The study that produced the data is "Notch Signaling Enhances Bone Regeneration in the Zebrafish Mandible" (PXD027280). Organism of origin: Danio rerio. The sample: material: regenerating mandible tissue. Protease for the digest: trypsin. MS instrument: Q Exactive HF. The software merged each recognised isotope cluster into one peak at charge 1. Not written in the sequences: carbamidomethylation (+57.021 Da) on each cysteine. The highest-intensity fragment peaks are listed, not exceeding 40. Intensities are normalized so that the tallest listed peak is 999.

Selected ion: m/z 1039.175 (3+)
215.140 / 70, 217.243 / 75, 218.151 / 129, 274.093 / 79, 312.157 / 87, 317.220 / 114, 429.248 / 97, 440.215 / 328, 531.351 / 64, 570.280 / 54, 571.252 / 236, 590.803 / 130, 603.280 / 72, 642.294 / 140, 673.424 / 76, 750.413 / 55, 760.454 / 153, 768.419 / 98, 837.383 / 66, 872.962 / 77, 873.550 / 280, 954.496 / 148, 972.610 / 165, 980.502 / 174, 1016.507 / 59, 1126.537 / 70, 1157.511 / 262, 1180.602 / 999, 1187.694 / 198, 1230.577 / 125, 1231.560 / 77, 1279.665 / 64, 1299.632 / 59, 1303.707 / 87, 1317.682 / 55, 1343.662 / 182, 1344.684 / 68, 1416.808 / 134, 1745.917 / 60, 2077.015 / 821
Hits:
1) [Gln->pyro-Glu]-QSIQMACQNLVDPACTQSQVLSAATIVAK (confidence 99%)
Mods: cyclisation to pyroglutamate on the N-terminus
Formula: C130H219N37O45S3
Calculated monoisotopic mass: 3114.5148 Da
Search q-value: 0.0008
Source protein: Talin-1 isoform X1 (tln1, A0A8M2B1K5)
Protein positions: 1490-1518
Taxon: Danio rerio
Neutral mass: 3114.503 Da
Residues the ladder does not order: Q1-I3, C7-L10, V11-D12, P13-C15, T16-Q17, S18-Q19, T25-I26, A28-K29
Identified fragments: 218.151 is y2; 317.220 is y3; 531.351 is y5; 673.424 is y7; 760.454 is y8; 873.550 is y9; 972.610 is y10; 1187.694 is y12; 1416.808 is y14; 872.962 is y17++; 312.157 is b3; 440.215 is b4; 571.252 is b5; 642.294 is b6; 1157.511 is b10